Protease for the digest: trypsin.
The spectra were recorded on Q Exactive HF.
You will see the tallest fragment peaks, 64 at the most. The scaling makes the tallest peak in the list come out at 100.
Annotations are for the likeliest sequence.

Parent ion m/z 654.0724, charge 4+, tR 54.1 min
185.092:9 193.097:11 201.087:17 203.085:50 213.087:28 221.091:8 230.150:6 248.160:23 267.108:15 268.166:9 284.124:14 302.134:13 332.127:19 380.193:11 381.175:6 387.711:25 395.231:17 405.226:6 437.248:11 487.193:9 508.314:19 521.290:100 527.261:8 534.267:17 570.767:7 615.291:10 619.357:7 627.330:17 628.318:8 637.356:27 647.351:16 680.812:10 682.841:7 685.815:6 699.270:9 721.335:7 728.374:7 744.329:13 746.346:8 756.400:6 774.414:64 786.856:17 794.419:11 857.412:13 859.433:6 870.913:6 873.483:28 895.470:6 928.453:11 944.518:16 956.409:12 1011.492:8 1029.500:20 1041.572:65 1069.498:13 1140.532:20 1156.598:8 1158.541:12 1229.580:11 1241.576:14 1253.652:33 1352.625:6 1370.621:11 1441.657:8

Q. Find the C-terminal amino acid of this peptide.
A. It is lysine (K).

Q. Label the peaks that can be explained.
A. 521.290 = y9++, 1041.572 = y9+, 774.414 = y6+, 203.085 = b2+, 1253.652 = y11+, 873.483 = y7+, 213.087 = PD internal, 637.356 = y5+, 387.711 = y6++, 248.160 = y2+, 332.127 = b3+, 508.314 = y4+, 627.330 = y11++, 786.856 = b14++, 201.087 = AE internal, 395.231 = y3+, 534.267 = PAVHE internal, 647.351 = PAVHEI internal, 944.518 = y8+, 267.108 = EH internal, 284.124 = DPA internal, 857.412 = b8-NH3+, 302.134 = AET internal, 437.248 = y7++, 380.193 = HEI internal, 193.097 = GY-CO internal, 680.812 = b12++, 487.193 = EHGY internal, 268.166 = PAV internal, 185.092 = PD-CO internal, 221.091 = GY internal, 527.261 = HEIF internal, 1156.598 = y10+, 1011.492 = b9+, 682.841 = y12-H2O++, 756.400 = y6-H2O+, 405.226 = PAVH internal, 381.175 = PDPA internal, 230.150 = y2-H2O+

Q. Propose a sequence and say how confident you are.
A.
1) MAETALKEHGYEPDPAVHEIFTK: 0.99

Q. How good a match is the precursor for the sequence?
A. We calculate m/z 654.0718, so the error is +0.9 ppm.

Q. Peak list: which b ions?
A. b2, b3, b9, b12 and b14.

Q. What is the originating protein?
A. Formate acetyltransferase (pfl, Q59934), residues 118 to 140.